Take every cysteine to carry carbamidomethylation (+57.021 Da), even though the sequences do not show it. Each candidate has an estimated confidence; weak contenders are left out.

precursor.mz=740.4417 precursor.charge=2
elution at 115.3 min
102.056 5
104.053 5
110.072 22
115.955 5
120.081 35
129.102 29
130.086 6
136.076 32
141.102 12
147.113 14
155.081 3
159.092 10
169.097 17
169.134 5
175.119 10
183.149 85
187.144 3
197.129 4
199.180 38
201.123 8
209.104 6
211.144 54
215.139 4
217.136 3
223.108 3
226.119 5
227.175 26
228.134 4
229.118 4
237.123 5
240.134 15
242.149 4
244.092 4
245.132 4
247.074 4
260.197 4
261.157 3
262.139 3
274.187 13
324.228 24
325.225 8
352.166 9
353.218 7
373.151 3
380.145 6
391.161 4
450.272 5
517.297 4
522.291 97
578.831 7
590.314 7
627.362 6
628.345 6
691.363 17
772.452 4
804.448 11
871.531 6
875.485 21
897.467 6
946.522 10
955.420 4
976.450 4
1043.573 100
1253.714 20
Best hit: LLPLPAAITSQLDK
Confidence in the match: 99%
Modifications: none
Calculated mass: 1478.8708 Da
Precursor error: -1.3 ppm
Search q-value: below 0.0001
Precursor neutral mass: 1478.869 Da
Annotated peaks:
102.056 5 [none]
104.053 5 [none]
110.072 22 [none]
115.955 5 [none]
120.081 35 [none]
129.102 29 [y(1)-H2O]
130.086 6 [y(1)-NH3]
136.076 32 [none]
141.102 12 [int(PA-CO)]
147.113 14 [y(1)]
155.081 3 [none]
159.092 10 [none]
169.097 17 [int(PA)]
169.134 5 [none]
175.119 10 [none]
183.149 85 [int(LP-CO)]
187.144 3 [int(IT-CO)]
197.129 4 [int(IT-H2O)]
199.180 38 [a(2)]
201.123 8 [int(LD-CO)]
209.104 6 [none]
211.144 54 [int(LP)]
215.139 4 [int(IT)]
217.136 3 [none]
223.108 3 [none]
226.119 5 [none]
227.175 26 [b(2)]
228.134 4 [none]
229.118 4 [int(LD)]
237.123 5 [none]
240.134 15 [int(PAA)]
242.149 4 [int(QL)]
244.092 4 [none]
245.132 4 [none]
247.074 4 [none]
260.197 4 [none]
261.157 3 [none]
262.139 3 [y(2)]
274.187 13 [none]
324.228 24 [b(3)]
325.225 8 [none]
352.166 9 [none]
353.218 7 [int(LPAA)]
373.151 3 [none]
380.145 6 [none]
391.161 4 [none]
450.272 5 [int(PLPAA)]
517.297 4 [none]
522.291 97 [y(10)++]
578.831 7 [y(11)++]
590.314 7 [y(5)]
627.362 6 [y(12)++]
628.345 6 [none]
691.363 17 [y(6)]
772.452 4 [none]
804.448 11 [y(7)]
871.531 6 [none]
875.485 21 [y(8)]
897.467 6 [none]
946.522 10 [y(9)]
955.420 4 [none]
976.450 4 [none]
1043.573 100 [y(10)]
1253.714 20 [y(12)]

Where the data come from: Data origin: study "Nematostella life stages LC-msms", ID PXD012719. The specimen is from Nematostella vectensis. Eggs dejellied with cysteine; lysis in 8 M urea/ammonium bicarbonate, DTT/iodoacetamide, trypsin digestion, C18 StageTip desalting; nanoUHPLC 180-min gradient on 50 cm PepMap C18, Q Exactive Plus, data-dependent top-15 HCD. The peptides come from proteins digested with trypsin. How were the ions fragmented? By HCD.